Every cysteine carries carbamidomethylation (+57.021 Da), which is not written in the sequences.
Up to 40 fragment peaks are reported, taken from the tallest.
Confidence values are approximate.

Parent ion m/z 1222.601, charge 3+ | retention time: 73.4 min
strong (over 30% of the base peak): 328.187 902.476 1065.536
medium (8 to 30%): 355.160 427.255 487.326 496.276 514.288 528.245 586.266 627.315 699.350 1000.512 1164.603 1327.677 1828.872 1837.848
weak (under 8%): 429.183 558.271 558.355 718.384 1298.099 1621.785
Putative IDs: {"DLVVSMLNQATGLHCPTPEGAFYVYPSCAGLIGK": "90%"}
Formula: C163H253N41O49S3; Calculated mass: 3664.7728 Da; Explained intensity: 91%; Backbone bonds with an ion: 13 of 33; From protein: Aminotransferase (CCNA_01603, A0A0H3C8I0); Location: 303-336; Neutral mass: 3664.781 Da; Stretches of unproven order: D1-V3, M6-Q9, T11-T17, P18-F22, P26-S27, G30-K34
Assignments: 328.187: b3 | 355.160: int PEGA | 427.255: b4 | 487.326: y5 | 496.276: b5-H2O | 514.288: b5 | 558.355: y6 | 586.266: int PSCAGL | 627.315: b6-H2O | 718.384: y7 | 902.476: y9 | 1000.512: b9 | 1065.536: y10 | 1164.603: y11 | 1298.099: y24 2+ | 1327.677: y12 | 1621.785: b15-H2O | 1828.872: y17

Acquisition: Organism: Caulobacter vibrioides. Recorded for this sample: strain: NA1000 derivative; material: cells; extract: anti-FLAG co-immunoprecipitation after formaldehyde crosslinking. Digestion protease: trypsin. Acquired on Q Exactive Plus with HCD.